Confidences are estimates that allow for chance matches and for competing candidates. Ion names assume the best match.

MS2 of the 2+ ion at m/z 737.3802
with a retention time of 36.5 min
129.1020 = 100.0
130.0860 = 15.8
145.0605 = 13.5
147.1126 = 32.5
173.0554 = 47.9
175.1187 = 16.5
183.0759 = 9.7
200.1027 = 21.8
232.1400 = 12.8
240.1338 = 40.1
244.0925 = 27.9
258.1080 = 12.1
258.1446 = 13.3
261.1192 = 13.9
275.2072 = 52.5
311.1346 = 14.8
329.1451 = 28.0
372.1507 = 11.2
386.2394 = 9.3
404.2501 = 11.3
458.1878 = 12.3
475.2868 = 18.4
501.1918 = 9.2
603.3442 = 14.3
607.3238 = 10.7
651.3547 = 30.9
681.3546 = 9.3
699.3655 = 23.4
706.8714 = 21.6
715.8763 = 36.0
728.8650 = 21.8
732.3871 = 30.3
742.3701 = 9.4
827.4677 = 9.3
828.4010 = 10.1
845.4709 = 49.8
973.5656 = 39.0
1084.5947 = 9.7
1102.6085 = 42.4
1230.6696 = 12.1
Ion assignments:
147.1126: y1 +K
275.2072: y2 +K
404.2501: y3 +E
475.2868: y4 +A
603.3442: y5 +Q
732.3871: y6 +E
845.4709: y7 +L
973.5656: y8 +K
1102.6085: y9 +E
1230.6696: y10 +Q
651.3547: y11^2 +A
173.0554: b1 +(+43.01)-E
244.0925: b2 +A
372.1507: b3 +Q
501.1918: b4 +E
742.3701: b6 +KL
129.1020: y1-H2O
130.0860: y1-NH3
386.2394: y3-H2O
827.4677: y7-H2O
1084.5947: y9-H2O
607.3238: y10-NH3^2
145.0605: a1
728.8650: precursor-NH3^2
200.1027: int(AQ)
240.1338: int(EK-H2O)
258.1080: int(QE)
258.1446: int(EK)
311.1346: int(AQE-H2O)
329.1451: int(AQE)
458.1878: int(EQAE)
Shortlist:
- (+43.01)-EAQEKLEQAEKK (0.99)
Modifications: carbamylation on the N-terminus
Monoisotopic mass: 1472.7471 Da
Error: -0.8 ppm
Explained intensity: 83%
Source protein: Tropomyosin beta chain (TPM2, P07951)
Protein positions: 66-77
Taxon: Homo sapiens
Measured neutral mass: 1472.746 Da
Residues whose order the peaks leave open: none

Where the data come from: The sample originates from Homo sapiens. Digestion: trypsin. How were the ions fragmented? By HCD.